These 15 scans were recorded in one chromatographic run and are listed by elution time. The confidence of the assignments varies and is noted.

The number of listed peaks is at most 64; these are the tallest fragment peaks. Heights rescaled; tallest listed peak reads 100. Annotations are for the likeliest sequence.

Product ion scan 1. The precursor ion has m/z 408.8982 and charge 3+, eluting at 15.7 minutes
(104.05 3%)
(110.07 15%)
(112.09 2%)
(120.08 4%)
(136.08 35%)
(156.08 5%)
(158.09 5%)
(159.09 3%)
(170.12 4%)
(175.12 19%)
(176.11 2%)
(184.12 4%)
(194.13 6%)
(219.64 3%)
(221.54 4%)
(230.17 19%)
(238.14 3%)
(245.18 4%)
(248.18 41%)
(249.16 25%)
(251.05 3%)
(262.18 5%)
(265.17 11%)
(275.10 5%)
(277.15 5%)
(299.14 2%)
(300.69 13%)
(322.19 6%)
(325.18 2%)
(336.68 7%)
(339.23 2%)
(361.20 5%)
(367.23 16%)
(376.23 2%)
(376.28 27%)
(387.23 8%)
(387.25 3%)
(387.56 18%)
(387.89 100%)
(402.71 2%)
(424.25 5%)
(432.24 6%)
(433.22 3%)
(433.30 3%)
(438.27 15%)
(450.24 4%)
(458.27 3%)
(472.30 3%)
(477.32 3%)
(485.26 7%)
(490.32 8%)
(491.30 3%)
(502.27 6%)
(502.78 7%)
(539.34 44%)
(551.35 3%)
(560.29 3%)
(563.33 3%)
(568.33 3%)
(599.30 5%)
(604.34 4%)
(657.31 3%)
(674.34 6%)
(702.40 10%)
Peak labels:
175.12 → y1
361.20 → y2
432.24 → y3
560.29 → y4
674.34 → y5
367.23 → b1
184.12 → b1 2+
438.27 → b2
219.64 → b2 2+
551.35 → b3
158.09 → y1-NH3
657.31 → y5-NH3
339.23 → a1
110.07 → H immonium
112.09 → R-NH3 immonium
159.09 → W immonium
230.17 → tag ion
Leading candidate: (tmt)-HALNQAWR (prob. 0.99)
Calculated mass: 1223.6726 Da | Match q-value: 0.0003 | Order taken from the database: none

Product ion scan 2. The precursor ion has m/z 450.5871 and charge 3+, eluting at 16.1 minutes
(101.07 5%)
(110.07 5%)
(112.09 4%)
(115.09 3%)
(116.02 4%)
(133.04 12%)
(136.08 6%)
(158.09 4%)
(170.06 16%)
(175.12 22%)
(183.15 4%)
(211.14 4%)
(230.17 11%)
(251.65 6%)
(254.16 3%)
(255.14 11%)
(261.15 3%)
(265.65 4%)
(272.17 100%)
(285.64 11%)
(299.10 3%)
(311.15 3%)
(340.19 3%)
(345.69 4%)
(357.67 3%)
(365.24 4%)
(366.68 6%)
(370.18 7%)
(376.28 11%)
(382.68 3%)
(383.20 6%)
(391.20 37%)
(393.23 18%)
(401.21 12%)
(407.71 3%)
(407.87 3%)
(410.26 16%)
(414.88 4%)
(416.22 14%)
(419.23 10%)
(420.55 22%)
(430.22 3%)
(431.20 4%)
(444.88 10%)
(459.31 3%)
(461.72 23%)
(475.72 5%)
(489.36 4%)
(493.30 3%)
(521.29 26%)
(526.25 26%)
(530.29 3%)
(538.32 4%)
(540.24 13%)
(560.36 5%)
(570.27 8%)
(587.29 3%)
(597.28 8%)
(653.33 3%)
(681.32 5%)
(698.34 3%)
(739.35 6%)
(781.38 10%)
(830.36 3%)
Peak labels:
376.28 → y1
489.36 → y2
393.23 → b1
530.29 → b2
265.65 → b2 2+
366.68 → b4 2+
431.20 → b5 2+
357.67 → b4-H2O 2+
365.24 → a1
110.07 → H immonium
136.08 → Y immonium
230.17 → tag ion
Leading candidate: (tmt)-YHSN(deam)ELK(tmt) (prob. 0.60)

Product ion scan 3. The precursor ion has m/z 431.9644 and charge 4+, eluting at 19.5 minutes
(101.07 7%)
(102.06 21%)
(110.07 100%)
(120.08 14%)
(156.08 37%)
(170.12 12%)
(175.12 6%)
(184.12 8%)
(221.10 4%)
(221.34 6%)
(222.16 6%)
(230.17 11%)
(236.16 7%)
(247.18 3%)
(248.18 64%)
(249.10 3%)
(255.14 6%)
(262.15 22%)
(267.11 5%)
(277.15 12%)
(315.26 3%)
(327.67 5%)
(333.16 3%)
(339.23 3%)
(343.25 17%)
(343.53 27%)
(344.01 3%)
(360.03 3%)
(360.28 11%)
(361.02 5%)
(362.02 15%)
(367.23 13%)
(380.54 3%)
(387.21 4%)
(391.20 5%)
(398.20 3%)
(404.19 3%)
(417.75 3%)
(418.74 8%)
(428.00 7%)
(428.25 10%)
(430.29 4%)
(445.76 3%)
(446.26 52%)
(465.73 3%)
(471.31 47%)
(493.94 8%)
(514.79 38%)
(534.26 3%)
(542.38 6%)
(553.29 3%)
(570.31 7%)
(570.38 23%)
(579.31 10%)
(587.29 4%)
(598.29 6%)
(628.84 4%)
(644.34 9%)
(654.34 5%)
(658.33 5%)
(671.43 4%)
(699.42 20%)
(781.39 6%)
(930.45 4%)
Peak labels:
156.08 → y1
255.14 → y2
587.29 → y5
658.33 → y6
398.20 → y7 2+
367.23 → b1
184.12 → b1 2+
553.29 → b3
277.15 → b3 2+
654.34 → b4
327.67 → b4 2+
930.45 → b6
465.73 → b6 2+
534.26 → b7 2+
598.29 → b9 2+
339.23 → a1
333.16 → int(GFQ)
404.19 → int(AGFQ)
101.07 → Q immonium
102.06 → E immonium
110.07 → H immonium
120.08 → F immonium
230.17 → tag ion
Leading candidate: (tmt)-HADTFEHAGFQVH (prob. 0.99)
Calculated mass: 1723.8270 Da | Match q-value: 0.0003 | Order taken from the database: A2-D3, F5-E6, F10-Q11

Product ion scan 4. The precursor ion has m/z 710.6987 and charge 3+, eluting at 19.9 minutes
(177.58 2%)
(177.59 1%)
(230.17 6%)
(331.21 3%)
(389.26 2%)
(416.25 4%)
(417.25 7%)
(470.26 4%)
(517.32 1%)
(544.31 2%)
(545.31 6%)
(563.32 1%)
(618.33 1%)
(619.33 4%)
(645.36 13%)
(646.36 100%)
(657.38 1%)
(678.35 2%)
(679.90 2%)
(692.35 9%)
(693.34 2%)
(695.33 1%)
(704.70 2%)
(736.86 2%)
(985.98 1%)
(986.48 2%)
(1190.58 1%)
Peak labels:
331.21 → y3 2+
470.26 → y5 2+
736.86 → y10 2+
657.38 → b4
1190.58 → b9
230.17 → tag ion
Leading candidate: (tmt)-AQIDETTSDYDREK(tmt) picked at isotope +1 (prob. 0.60)

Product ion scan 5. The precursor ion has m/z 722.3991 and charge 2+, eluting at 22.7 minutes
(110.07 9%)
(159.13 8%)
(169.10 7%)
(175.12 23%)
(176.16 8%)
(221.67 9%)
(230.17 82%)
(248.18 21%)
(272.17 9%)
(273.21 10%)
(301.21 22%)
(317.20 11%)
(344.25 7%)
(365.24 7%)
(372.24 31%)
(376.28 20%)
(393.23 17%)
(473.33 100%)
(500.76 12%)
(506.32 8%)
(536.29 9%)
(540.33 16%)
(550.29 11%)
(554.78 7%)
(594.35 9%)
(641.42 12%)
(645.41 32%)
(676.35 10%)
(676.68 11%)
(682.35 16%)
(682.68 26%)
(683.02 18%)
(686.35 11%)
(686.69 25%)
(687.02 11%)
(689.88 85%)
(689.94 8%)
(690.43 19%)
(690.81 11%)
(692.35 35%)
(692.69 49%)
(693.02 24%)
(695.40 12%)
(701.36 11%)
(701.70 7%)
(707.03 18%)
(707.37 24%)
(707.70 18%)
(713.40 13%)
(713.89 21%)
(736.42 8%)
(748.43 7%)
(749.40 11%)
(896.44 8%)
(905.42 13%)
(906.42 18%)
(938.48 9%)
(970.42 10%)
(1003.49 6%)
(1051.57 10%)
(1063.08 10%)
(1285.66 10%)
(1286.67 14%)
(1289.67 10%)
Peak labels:
175.12 → y1
695.40 → y7
938.48 → y9
1051.57 → y10
393.23 → b1
506.32 → b2
749.40 → b4
500.76 → b7 2+
550.29 → b8 2+
365.24 → a1
713.40 → prec-H2O 2+
713.89 → prec-NH3 2+
110.07 → H immonium
230.17 → tag ion
Leading candidate: (tmt)-YLNEHGGVLGR (prob. 0.75)

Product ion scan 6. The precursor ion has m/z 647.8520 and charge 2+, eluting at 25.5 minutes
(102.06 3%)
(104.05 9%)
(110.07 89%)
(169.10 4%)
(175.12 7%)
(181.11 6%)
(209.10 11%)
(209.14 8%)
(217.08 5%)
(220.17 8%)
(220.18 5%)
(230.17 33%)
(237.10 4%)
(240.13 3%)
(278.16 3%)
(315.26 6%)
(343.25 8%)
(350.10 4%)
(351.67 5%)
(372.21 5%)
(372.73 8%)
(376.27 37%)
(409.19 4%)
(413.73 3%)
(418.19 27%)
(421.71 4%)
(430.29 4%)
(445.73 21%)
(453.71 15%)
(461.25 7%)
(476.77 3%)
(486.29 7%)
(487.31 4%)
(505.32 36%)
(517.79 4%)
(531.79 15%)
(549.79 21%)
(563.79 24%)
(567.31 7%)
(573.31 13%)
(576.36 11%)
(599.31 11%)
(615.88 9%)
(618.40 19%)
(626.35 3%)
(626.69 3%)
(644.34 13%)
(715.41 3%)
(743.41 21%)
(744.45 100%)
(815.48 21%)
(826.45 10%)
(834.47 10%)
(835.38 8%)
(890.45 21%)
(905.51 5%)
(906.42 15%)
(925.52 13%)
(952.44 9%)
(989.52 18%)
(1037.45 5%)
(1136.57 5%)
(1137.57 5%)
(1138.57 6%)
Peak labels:
175.12 → y1
461.25 → y4
952.44 → y9
343.25 → b1
430.29 → b2
315.26 → a1
102.06 → E immonium
230.17 → tag ion
Leading candidate: (tmt)-ISFAGESQAR (prob. 0.45)

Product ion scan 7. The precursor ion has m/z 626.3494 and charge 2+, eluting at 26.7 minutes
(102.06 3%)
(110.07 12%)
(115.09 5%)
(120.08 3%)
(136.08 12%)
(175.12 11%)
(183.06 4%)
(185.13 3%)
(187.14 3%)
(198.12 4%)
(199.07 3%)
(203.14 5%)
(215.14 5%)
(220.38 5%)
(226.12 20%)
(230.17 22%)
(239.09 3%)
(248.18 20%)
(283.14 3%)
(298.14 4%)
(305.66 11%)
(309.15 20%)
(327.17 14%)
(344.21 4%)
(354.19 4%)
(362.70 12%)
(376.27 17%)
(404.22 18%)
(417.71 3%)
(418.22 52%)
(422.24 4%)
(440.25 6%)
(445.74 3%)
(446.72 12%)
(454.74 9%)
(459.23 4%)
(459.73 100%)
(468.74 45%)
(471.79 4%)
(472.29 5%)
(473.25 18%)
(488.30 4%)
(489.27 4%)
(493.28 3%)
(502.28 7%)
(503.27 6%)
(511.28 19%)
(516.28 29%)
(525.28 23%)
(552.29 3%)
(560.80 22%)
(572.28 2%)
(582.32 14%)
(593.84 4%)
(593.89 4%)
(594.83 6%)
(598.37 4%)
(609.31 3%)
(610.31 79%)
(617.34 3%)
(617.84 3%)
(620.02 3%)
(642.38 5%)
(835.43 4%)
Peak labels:
203.14 → y2
642.38 → y6
454.74 → y8 2+
344.21 → b1
473.25 → b2
610.31 → b3
354.19 → b4 2+
835.43 → b5
418.22 → b5 2+
468.74 → b6 2+
525.28 → b7 2+
560.80 → b8 2+
185.13 → y2-H2O
445.74 → y8-H2O 2+
459.73 → b6-H2O 2+
516.28 → b7-H2O 2+
552.29 → b8-NH3 2+
582.32 → a3
617.34 → prec-H2O 2+
617.84 → prec-NH3 2+
187.14 → int(TL-CO)
198.12 → int(PQ-CO)
215.14 → int(TL)
226.12 → int(PQ)
309.15 → int(PQT-H2O)
327.17 → int(PQT)
440.25 → int(PQTL)
511.28 → int(PQTLA)
102.06 → E immonium
110.07 → H immonium
230.17 → tag ion
Leading candidate: (tmt)-NEHPQTLAL (prob. 0.99)
Calculated mass: 1250.6822 Da | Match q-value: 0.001 | Order taken from the database: none

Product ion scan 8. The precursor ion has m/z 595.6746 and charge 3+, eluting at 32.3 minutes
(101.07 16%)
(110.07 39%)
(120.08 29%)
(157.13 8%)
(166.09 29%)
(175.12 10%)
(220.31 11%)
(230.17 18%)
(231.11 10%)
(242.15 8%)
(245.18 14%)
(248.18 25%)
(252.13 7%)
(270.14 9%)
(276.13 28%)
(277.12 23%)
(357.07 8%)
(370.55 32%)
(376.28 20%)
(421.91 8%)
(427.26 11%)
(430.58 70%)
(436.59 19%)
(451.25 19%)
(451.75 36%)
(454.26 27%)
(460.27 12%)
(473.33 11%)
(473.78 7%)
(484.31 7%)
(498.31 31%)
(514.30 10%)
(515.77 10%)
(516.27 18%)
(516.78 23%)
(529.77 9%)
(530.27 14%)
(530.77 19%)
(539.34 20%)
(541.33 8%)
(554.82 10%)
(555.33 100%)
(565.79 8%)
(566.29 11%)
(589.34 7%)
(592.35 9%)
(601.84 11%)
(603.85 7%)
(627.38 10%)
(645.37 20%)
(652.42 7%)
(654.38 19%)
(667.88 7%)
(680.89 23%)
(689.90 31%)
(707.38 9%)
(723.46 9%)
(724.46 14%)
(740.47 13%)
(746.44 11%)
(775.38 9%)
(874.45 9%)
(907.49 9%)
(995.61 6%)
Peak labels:
376.28 → y1
592.35 → y3
707.38 → y4
907.49 → y6
514.30 → b2
627.38 → b3
740.47 → b4
473.78 → b6-H2O 2+
589.34 → prec-H2O 3+
110.07 → H immonium
120.08 → F immonium
230.17 → tag ion
Leading candidate: (tmt)-FHLLHSLDSEK(tmt) picked at isotope +1 (prob. 0.80)

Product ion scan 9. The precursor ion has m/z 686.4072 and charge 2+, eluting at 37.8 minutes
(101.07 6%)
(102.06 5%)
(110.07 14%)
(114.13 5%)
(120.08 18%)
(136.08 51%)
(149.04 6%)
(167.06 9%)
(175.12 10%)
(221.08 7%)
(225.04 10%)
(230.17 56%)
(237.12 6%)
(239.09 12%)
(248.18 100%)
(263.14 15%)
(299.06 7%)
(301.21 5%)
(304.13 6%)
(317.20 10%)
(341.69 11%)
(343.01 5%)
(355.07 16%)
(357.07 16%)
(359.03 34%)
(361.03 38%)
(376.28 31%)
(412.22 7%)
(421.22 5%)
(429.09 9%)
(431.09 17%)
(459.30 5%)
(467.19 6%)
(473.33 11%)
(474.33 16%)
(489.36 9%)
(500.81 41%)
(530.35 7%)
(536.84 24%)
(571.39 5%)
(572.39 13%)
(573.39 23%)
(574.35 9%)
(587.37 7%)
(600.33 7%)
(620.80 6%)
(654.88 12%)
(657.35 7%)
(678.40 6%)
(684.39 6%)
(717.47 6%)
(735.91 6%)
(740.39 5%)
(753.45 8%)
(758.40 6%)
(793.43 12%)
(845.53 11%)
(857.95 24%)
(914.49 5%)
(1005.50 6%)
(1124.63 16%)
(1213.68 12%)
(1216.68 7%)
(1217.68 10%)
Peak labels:
376.28 → y1
489.36 → y2
717.47 → y4
845.53 → y6
101.07 → Q immonium
102.06 → E immonium
230.17 → tag ion
Leading candidate: VGQELGADIIK(tmt) (prob. 0.70)

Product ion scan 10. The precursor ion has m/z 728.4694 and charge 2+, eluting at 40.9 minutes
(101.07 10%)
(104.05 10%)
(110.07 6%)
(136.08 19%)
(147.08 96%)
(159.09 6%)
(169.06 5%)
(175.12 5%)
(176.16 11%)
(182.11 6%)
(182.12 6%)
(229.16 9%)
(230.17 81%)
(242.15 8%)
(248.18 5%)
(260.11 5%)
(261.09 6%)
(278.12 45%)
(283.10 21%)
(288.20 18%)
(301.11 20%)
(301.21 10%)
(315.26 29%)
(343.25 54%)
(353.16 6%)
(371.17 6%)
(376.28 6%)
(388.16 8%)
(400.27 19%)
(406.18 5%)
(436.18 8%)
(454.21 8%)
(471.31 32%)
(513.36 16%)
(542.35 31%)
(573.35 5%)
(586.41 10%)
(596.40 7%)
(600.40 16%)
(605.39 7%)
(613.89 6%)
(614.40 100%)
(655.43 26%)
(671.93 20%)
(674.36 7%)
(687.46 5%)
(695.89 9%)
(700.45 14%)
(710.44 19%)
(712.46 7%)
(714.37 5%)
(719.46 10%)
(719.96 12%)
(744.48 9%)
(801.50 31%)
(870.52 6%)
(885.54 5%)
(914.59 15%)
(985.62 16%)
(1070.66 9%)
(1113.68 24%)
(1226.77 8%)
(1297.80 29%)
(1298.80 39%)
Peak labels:
229.16 → y2
586.41 → y3
687.46 → y4
744.48 → y5
801.50 → y6
914.59 → y7
985.62 → y8
1113.68 → y9
343.25 → b1
471.31 → b2
542.35 → b3
655.43 → b4
712.46 → b5
870.52 → b7
614.40 → b8 2+
605.39 → b8-H2O 2+
315.26 → a1
719.46 → prec-H2O 2+
242.15 → int(ALG)
573.35 → int(GGTK(tmt))
101.07 → Q immonium
230.17 → tag ion
719.96 → prec-H2O 2+ isotope
Leading candidate: (tmt)-IQALGGTK(tmt)PL (prob. 0.99)
Calculated mass: 1454.9226 Da | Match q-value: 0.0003 | Order taken from the database: P9-L10

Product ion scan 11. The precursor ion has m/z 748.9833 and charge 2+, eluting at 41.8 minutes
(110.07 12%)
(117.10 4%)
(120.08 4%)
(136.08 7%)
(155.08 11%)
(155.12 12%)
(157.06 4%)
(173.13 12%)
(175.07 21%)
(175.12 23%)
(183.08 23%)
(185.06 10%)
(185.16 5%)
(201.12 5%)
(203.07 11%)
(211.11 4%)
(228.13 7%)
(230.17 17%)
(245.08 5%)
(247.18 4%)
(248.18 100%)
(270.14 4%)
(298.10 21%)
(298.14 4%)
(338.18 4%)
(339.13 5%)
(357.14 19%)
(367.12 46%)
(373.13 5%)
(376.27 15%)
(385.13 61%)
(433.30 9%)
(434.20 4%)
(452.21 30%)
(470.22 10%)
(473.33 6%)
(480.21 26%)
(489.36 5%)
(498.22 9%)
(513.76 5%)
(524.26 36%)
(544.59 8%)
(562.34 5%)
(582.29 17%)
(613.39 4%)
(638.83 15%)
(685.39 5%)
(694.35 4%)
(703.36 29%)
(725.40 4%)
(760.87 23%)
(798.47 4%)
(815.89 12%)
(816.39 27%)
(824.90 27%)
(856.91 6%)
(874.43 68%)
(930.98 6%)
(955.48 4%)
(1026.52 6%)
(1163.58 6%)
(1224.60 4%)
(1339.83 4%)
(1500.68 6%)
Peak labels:
376.27 → y1
489.36 → y2
613.39 → b5
230.17 → tag ion
Leading candidate: (tmt)-AGALAAGPGLLK(tmt) (prob. 0.30)

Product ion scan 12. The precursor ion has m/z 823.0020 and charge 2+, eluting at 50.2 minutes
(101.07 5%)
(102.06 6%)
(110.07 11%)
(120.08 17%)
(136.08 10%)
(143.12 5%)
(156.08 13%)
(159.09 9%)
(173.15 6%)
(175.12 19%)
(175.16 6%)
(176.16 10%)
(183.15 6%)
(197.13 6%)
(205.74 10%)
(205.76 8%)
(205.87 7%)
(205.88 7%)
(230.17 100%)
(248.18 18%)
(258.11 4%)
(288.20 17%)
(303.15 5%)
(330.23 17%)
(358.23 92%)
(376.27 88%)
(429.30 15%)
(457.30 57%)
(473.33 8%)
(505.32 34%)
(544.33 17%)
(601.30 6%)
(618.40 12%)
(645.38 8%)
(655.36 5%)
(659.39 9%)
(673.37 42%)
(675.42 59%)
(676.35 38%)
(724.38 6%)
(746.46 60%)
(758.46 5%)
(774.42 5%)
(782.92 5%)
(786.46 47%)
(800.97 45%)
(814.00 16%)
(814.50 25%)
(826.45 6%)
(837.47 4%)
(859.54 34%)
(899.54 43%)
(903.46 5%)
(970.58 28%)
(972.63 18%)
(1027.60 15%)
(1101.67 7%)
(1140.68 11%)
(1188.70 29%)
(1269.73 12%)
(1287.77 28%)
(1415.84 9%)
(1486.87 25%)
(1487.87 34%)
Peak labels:
376.27 → y1
505.32 → y2
618.40 → y3
675.42 → y4
746.46 → y5
859.54 → y6
972.63 → y7
1101.67 → y8
1188.70 → y9
1287.77 → y10
358.23 → b1
457.30 → b2
544.33 → b3
673.37 → b4
786.46 → b5
899.54 → b6
970.58 → b7
1027.60 → b8
1140.68 → b9
1269.73 → b10
655.36 → b4-H2O
330.23 → a1
429.30 → a2
645.38 → a4
758.46 → a5
101.07 → Q immonium
102.06 → E immonium
230.17 → tag ion
Leading candidate: (tmt)-QVSELLAGLEK(tmt) (prob. 0.99)
Calculated mass: 1643.9864 Da | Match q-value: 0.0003 | Order taken from the database: none

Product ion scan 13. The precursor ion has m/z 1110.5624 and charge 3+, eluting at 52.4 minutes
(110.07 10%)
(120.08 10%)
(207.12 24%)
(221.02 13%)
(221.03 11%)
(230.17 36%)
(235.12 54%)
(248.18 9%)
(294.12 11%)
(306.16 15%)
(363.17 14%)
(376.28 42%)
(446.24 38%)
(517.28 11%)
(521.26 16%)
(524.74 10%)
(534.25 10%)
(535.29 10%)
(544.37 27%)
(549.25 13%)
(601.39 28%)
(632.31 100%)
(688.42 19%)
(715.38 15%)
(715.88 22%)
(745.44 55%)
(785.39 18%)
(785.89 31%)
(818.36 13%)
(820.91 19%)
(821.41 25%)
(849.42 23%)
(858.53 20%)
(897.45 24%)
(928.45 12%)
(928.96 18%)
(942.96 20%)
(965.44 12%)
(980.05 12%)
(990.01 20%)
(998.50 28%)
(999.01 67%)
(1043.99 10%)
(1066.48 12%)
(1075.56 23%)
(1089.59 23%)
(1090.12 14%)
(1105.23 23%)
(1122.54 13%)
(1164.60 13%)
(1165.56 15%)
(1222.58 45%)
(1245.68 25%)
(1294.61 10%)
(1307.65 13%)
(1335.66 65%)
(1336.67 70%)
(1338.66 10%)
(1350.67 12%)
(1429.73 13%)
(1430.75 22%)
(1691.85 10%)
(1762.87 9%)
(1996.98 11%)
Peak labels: nothing assigned
Leading candidate: not identified

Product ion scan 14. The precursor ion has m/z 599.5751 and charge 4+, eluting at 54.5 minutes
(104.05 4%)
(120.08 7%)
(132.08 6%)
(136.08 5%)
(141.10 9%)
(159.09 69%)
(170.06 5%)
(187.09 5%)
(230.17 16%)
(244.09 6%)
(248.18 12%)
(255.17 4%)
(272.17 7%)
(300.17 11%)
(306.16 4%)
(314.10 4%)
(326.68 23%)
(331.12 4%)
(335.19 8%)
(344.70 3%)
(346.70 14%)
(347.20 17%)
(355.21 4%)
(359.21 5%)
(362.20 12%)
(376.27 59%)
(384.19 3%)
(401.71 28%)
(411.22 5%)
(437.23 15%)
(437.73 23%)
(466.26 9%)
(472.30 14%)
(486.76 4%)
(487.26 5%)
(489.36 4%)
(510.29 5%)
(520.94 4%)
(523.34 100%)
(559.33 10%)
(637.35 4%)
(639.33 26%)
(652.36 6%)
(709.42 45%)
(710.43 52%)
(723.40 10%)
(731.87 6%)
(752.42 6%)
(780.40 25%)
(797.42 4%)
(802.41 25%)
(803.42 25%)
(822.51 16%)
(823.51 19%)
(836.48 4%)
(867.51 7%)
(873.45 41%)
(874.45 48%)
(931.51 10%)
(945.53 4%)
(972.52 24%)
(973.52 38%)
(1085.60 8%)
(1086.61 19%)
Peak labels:
376.27 → y1
489.36 → y2
731.87 → y11 2+
780.40 → y12 2+
652.36 → b4
326.68 → b4 2+
723.40 → b5
362.20 → b5 2+
836.48 → b6
104.05 → M immonium
136.08 → Y immonium
230.17 → tag ion
Leading candidate: (tmt)-HGIDALPGSLYEAAMELK(tmt) with a sodium ion in place of a proton (+21.982 Da) (unlocalised) (prob. 0.40)

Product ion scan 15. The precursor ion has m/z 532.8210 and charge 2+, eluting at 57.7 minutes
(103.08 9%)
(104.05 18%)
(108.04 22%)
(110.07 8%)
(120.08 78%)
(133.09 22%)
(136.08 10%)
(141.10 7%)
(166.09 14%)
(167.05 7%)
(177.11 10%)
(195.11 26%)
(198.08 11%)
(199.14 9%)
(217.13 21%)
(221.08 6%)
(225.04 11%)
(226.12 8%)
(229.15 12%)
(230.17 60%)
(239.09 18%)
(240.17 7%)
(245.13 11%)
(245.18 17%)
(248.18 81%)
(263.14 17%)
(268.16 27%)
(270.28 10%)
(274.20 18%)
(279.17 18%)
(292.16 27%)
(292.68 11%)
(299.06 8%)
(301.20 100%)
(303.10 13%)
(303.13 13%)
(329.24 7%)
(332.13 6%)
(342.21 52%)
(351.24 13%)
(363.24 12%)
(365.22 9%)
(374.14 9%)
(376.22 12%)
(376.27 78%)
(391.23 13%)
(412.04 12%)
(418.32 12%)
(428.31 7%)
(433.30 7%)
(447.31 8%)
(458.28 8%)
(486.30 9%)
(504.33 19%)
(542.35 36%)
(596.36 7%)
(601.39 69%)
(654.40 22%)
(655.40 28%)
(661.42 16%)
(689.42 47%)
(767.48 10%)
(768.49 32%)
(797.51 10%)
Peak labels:
279.17 → y2
376.22 → y3
329.24 → b1
428.31 → b2
542.35 → b3
689.42 → b4
661.42 → a4
120.08 → F immonium
230.17 → tag ion
Leading candidate: (tmt)-VVNFPFL (prob. 0.45)

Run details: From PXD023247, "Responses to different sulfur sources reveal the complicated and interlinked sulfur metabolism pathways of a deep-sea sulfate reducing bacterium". The sample was prepared from Oceanidesulfovibrio marinus. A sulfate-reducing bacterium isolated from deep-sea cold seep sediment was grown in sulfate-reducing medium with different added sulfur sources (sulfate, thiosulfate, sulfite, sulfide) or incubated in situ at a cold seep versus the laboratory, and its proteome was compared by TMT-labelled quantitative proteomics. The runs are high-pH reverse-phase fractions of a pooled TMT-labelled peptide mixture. Sample details: run type: fraction series; strain: CS1; material: cells. The protease here was trypsin. The mass spectrometer used was Q Exactive Plus, with HCD as the fragmentation method.